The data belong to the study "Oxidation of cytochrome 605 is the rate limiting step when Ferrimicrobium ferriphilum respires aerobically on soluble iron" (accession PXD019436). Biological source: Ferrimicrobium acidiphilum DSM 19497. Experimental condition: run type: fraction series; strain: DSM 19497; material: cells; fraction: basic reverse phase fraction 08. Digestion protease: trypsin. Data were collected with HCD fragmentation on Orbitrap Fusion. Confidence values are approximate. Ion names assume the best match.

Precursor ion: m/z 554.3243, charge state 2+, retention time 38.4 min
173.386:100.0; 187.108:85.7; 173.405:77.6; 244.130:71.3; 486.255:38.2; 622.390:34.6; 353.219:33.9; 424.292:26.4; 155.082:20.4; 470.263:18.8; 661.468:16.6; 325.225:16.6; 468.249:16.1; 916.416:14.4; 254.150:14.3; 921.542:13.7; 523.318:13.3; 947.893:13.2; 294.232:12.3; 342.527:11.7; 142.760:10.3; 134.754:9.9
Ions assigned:
187.108 y2 +PA
244.130 y3 +G
486.255 y5 +IE
155.082 b2 +GP
254.150 b3 +V
353.219 b4 +V
622.390 b7 +VGI
921.542 b10 +IEG
468.249 y5-H2O
325.225 a4
Interpretation: GPVVVGIIEGPA
Certainty: very high, 99%
Chemical formula: C51H86N12O15; Precursor mass error: +0.4 ppm; Explained intensity: 52%; Cleavages seen: 6 of 11; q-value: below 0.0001; Source protein: Nucleoside diphosphate kinase (ndk, A0A0D8FYY3); Organism: Ferrimicrobium acidiphilum; Measured neutral mass: 1106.634 Da